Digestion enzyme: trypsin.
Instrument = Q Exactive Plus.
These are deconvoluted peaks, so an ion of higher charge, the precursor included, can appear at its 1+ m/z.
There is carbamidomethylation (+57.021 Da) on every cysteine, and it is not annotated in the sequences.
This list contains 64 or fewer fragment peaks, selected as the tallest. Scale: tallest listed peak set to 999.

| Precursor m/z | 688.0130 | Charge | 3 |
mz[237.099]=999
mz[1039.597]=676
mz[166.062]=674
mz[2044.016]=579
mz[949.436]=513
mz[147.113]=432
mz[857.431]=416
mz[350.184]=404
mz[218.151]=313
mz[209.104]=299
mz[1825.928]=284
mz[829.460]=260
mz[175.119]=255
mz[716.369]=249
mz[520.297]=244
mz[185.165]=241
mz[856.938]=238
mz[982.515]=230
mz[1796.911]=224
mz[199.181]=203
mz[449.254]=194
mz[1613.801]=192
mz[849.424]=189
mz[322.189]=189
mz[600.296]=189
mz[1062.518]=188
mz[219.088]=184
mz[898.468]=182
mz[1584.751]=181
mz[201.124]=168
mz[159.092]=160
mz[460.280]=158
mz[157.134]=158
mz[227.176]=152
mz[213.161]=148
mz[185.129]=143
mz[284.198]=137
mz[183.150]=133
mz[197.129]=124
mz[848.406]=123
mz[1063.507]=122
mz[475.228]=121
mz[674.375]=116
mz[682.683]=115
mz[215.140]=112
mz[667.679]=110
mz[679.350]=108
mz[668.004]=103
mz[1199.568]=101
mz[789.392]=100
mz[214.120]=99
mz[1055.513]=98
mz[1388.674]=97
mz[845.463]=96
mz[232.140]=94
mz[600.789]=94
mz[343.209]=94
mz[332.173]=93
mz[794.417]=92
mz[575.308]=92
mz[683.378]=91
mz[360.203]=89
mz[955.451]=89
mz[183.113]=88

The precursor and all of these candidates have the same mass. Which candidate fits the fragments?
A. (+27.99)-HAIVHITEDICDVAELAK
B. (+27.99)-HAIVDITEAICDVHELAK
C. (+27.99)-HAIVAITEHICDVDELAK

C - (+27.99)-HAIVAITEHICDVDELAK.

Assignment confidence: probable
Ion assignments:
b2 237.099
b1 166.062
y8 949.436
y1 147.113
b3 350.184
y2 218.151
a2 209.104
y16 1825.928
b5 520.297
internal IV-CO 185.165
y15++ 856.938
b9-H2O 982.515
b4 449.254
y14 1613.801
a3 322.189
y10++ 600.296
y9 1062.518
b2-H2O 219.088
b14-H2O 1584.751
y2-NH3 201.124
y4 460.280
internal AI-CO 157.134
internal IV 213.161
internal AI 185.129
internal AIV 284.198
internal IT-H2O 197.129
y15-NH3++ 848.406
y8++ 475.228
y6 674.375
internal IT 215.140
y10 1199.568
y7 789.392
b12 1388.674
b8-H2O 845.463
b3-H2O 332.173
y5 575.308